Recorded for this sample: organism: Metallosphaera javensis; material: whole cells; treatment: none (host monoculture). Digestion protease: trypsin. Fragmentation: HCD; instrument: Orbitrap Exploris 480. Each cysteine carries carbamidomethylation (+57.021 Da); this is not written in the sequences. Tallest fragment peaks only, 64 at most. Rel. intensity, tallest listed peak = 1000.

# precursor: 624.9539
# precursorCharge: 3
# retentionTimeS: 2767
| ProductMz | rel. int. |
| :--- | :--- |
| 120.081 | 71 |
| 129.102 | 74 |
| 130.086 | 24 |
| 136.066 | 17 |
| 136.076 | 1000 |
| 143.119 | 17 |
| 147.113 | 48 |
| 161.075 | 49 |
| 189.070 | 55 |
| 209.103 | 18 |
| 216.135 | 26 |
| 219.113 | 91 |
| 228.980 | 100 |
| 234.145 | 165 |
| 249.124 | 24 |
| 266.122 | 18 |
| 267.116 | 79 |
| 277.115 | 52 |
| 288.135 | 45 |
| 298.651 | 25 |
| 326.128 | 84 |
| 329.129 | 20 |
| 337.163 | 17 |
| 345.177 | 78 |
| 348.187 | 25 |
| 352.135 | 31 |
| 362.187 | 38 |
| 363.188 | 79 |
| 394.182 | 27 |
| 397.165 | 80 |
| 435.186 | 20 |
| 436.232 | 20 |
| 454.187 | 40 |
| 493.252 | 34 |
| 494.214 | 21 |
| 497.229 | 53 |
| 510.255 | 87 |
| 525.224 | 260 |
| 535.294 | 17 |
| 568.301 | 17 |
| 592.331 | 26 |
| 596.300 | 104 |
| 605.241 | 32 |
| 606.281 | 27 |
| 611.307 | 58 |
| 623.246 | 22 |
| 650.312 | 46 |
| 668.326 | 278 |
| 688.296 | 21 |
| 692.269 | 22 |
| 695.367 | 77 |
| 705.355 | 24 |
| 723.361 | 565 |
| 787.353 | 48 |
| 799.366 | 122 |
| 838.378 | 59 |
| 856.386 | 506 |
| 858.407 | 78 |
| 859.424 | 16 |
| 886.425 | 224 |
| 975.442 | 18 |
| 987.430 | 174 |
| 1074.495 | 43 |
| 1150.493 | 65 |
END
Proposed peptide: MGHAGAVVYMGMGTFESK
Conf.: high, 99%
PTMs: none
Formula: C81H125N21O24S3
Calculated monoisotopic mass: 1871.8368 Da
Mass error: +1.6 ppm
Intensity explained: 84%
Bond coverage: 15 of 17
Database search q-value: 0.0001
Neutral mass: 1871.840 Da
Assignments: 136.076 = Imm-Y, 723.361 = b8, 856.386 = y8, 668.326 = y6, 525.224 = b6, 886.425 = b9, 987.430 = y9, 234.145 = y2, 799.366 = y7, 510.255 = y4, 326.128 = b3, 397.165 = b4, 363.188 = y3, 345.177 = y3-H2O, 695.367 = a8, 129.102 = y1-H2O, 120.081 = Imm-F, 1150.493 = y10, 838.378 = y8-H2O, 611.307 = y5, 189.070 = b2, 497.229 = a6, 161.075 = a2, 147.113 = y1, 650.312 = y6-H2O, 1074.495 = b11, 454.187 = b5, 362.187 = b8++, 493.252 = int(VVYM), 352.135 = int(YMG), 394.182 = int(VYM), 606.281 = b7-H2O, 216.135 = y2-H2O, 705.355 = b8-H2O, 130.086 = y1-NH3, 249.124 = int(TF), 494.214 = y9++, 435.186 = int(GTFE), 209.103 = int(HA), 337.163 = int(HAGA)